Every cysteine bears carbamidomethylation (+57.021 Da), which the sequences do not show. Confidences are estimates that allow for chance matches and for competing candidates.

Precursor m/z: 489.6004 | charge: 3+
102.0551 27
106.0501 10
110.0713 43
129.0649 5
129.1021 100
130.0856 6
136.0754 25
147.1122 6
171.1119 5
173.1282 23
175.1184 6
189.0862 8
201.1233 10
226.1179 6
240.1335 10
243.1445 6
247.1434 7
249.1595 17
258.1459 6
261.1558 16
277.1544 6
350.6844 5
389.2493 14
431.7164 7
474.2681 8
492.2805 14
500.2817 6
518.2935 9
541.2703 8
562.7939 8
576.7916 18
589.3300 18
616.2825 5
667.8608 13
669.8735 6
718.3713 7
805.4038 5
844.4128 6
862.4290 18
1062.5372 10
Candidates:
1. KYISIGSEAEKNK | confident
Calculated monoisotopic mass: 1465.7777 Da
Error: +1.2 ppm
Bond coverage: 10 of 12
Species: Homo sapiens
Measured neutral mass: 1465.779 Da
Labelled peaks:
y1	147.1122
y2	261.1558
y3	389.2493
y4	518.2935
y5	589.3300
y6	718.3713
y7	805.4038
y8	862.4290
y8^2	431.7164
y10	1062.5372
b4	492.2805
y1-H2O	129.1021
y1-NH3	130.0856
y2-H2O	243.1445
y4-H2O	500.2817
y6-H2O^2	350.6844
y8-H2O	844.4128
b4-H2O	474.2681
int(SIG-H2O)	240.1335
int(SIG)	258.1459
imm. E	102.0551
imm. Y	136.0754

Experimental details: Sample: Homo sapiens. HLA-DQ was affinity purified with anti-DQ antibody SPV-L3, and peptides were acid eluted and desalted on C18 tips. Analysis used nano-LC on a PepMap C18 15 cm column with a 45 min gradient, Q Exactive data-dependent MS/MS, and MaxQuant label-free quantification. The sample: strain: EBV-transformed B-lymphoblastoid cell line; material: cells; medium: RPMI with 10% fetal calf serum; extract: HLA-DQ bound peptides, anti-DQ affinity purification and acid elution; method: nano-LC C18, Q Exactive data-dependent acquisition, positive mode. Fragmentation method: HCD.